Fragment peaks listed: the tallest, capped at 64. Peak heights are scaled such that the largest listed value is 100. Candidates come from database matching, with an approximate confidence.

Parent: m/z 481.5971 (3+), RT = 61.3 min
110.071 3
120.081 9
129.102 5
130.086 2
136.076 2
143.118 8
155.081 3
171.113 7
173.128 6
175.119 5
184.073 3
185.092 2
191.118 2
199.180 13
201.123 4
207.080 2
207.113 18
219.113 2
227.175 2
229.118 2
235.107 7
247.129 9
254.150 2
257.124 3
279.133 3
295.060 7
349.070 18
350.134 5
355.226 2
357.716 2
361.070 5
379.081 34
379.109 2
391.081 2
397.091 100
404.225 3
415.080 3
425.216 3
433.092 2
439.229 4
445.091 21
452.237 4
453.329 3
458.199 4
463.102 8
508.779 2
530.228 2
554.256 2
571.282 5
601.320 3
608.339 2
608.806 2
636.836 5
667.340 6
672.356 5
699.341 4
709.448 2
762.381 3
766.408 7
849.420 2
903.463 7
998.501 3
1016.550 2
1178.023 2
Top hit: VAAGQLHVLDYTR, 0.99
PTMs: none | Molecular formula: C64H103N19O19 | Explained intensity: 17% | Bond coverage: 10 of 12 | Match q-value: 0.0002 | Protein: U2 small nuclear ribonucleoprotein A' (A0A0F7SW45) | Organism: Phaffia rhodozyma | Neutral mass: 1441.769 Da
What each peak is: H immonium at 110.071, Y immonium at 136.076, a2 at 143.118, b2 at 171.113, y1 at 175.119, y3 at 439.229, y7²⁺ at 452.237, y8²⁺ at 508.779, y4 at 554.256, y10²⁺ at 601.320, y11²⁺ at 636.836, y5 at 667.340, y12²⁺ at 672.356, y6 at 766.408, y7 at 903.463, y8 at 1016.550

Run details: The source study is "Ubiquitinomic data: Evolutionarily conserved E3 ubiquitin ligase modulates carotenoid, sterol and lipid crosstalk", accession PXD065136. Species of origin: Phaffia rhodozyma. Sample details: strain: CBS 6938; material: cells; time: 12 h culture; extract: K-ε-GG ubiquitin remnant peptide enrichment. Proteolysis: trypsin. Precursors were fragmented using HCD; instrument: Q Exactive HF-X.